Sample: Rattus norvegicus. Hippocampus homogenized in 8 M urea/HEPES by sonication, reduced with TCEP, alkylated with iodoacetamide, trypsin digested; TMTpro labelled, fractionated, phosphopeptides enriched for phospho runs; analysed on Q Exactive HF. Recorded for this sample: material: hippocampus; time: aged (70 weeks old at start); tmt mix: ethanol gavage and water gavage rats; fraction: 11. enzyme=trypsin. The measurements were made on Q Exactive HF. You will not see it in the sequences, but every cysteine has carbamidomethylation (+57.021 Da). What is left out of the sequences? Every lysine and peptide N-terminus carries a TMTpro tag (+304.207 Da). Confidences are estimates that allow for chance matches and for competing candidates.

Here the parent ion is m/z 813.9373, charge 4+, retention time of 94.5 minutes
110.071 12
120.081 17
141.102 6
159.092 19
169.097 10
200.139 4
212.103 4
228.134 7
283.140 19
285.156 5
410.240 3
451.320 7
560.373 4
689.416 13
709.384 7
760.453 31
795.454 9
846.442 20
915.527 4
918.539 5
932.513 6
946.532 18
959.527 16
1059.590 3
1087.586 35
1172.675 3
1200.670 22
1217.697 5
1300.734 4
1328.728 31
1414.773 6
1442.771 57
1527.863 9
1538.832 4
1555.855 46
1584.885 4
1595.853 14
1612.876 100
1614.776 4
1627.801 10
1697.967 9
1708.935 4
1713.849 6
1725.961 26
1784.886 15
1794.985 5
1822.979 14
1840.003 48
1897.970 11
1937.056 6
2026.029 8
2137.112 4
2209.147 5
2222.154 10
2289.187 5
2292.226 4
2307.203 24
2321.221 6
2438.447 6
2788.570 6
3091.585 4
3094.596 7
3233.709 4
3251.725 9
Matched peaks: 451.320: y1 +K, 795.454: y4 +SQE, 932.513: y5 +H, 1614.776: y12, 1713.849: y13 +V, 1784.886: y14 +A, 1897.970: y15 +I, 2026.029: y16 +Q, 2307.203: y19 +PAL, 560.373: b3 +AAL, 689.416: b4 +E, 760.453: b5 +A, 946.532: b6 +W, 2222.154: b19, 2321.221: b20 +V, 2289.187: y19-H2O, 918.539: a6, 410.240: PALQ internal, 110.071: imm(H), 120.081: imm(F), 159.092: imm(W)
Ranking:
  AALEAWPALQIAVENGFGGVHSQEK and a sodium ion in place of a proton (+21.982 Da), position not fixed by the fragments, probability 90%
Neutral mass: 3251.720 Da